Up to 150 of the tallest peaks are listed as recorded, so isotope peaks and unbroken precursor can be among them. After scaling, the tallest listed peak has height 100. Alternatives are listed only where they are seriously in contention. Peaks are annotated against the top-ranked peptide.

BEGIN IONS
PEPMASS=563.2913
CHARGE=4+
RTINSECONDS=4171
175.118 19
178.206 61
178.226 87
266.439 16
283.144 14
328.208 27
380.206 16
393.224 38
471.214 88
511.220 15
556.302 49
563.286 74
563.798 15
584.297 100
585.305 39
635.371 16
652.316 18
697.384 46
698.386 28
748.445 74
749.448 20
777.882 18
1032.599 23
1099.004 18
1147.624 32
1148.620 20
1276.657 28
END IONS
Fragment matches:
175.118 → y(1)
393.224 → y(3)
635.371 → y(4)
748.445 → y(5)
1032.599 → y(8)
1147.624 → y(9)
1276.657 → y(10)
471.214 → b(4)
584.297 → b(5)
697.384 → b(6)
556.302 → a(5)
585.305 → b(5) isotope
698.386 → b(6) isotope
749.448 → y(5) isotope
1148.620 → y(9) isotope
ID: RGPC[Carbamidomethyl]IIYNEDNGIIK[GG]AFR
Probability: 0.99
Other possibilities: none close
Theoretical neutral mass: 2249.1375 Da | Precursor error: -0.6 ppm | Intensity explained: 62% | Bond coverage: 10 of 17 | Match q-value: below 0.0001 | Protein: Large ribosomal subunit protein uL4 (RPL4, P36578) | Protein positions: 205-222 | Protein's organism: Homo sapiens | Observed mass: 2249.136 Da | Order taken from the database: R1-C4, Y7-N8, N11-I13, A16-F17

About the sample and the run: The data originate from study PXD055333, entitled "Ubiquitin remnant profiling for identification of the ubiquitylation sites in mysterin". This sample is of Homo sapiens origin. Digestion enzyme: trypsin. Setup: Orbitrap Fusion Lumos, HCD.